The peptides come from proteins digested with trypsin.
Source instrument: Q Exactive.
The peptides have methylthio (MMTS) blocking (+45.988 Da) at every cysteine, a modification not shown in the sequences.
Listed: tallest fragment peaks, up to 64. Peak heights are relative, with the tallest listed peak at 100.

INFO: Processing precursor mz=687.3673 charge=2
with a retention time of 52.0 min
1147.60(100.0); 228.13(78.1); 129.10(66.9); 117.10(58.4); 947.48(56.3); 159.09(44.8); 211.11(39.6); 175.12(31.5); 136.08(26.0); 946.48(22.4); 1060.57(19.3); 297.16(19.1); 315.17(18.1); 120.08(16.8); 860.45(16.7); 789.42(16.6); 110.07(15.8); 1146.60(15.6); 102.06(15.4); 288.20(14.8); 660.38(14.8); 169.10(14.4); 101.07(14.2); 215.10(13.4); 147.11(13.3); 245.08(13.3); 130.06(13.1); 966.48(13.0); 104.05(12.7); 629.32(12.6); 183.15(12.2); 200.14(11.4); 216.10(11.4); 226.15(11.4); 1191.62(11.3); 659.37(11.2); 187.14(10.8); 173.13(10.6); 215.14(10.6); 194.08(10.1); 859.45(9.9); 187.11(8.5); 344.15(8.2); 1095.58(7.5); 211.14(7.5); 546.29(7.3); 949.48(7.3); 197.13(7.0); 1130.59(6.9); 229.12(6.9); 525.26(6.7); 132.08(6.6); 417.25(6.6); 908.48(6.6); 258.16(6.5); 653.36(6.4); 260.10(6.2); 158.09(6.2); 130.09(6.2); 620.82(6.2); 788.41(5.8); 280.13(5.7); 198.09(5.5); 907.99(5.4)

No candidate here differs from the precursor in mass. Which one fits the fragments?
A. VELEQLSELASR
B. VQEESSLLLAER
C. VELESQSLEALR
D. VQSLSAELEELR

It's D: VQSLSAELEELR. Looking at matched b and y ions, we get 2 for A, 3 for B, 3 for C and 11 for D.

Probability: 99%
Matched peaks:
y(1) 175.12
y(2) 288.20
y(3) 417.25
y(4) 546.29
y(5) 659.37
y(6) 788.41
y(7) 859.45
y(8) 946.48
y(10) 1146.60
b(2) 228.13
b(3) 315.17
y(1)-NH3 158.09
y(11)-NH3++ 629.32
b(2)-NH3 211.11
b(3)-H2O 297.16
a(2) 200.14
immonium Q 101.07
immonium E 102.06